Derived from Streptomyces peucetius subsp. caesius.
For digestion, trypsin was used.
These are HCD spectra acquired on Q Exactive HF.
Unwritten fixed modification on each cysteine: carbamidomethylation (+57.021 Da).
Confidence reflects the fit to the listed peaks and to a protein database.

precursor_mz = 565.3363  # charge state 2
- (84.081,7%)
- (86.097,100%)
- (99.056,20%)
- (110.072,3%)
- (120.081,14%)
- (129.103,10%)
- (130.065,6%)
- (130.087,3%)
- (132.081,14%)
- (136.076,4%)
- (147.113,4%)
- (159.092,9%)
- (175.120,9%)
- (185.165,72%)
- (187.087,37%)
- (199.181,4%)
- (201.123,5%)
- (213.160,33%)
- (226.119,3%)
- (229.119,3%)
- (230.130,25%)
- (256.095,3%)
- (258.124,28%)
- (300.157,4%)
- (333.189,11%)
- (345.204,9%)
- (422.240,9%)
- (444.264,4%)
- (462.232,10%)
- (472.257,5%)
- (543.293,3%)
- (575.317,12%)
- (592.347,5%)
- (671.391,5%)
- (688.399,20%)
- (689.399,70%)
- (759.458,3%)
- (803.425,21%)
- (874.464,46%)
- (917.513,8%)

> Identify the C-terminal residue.
K = lysine.

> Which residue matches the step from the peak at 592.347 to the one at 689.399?
gap=97.052; residue=proline (P); residue mass=97.053

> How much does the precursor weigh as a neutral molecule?
The m/z less the proton mass (1.00728), all multiplied by 2, is 1128.658 Da.

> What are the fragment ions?
84.081 → imm(K-NH3)
86.097 → imm(L/I)
120.081 → imm(F)
129.103 → y1-H2O
130.087 → y1-NH3
147.113 → y1
185.165 → a2
201.123 → y2-NH3
213.160 → b2
229.119 → int(ID)
345.204 → y7++
422.240 → y4
472.257 → int(PGLGF)
543.293 → int(PGLGFA)
575.317 → y6-NH3
592.347 → y6
689.399 → y7
917.513 → y9

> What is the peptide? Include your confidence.
IVIDPGLGFAK (near certain, 99%)
Likely interfering peptide: AWADLLEGTR (2+), giving y1 175.120, b2 258.124, y3 333.189, y4 462.232, y6 688.399, y7 803.425, y8 874.464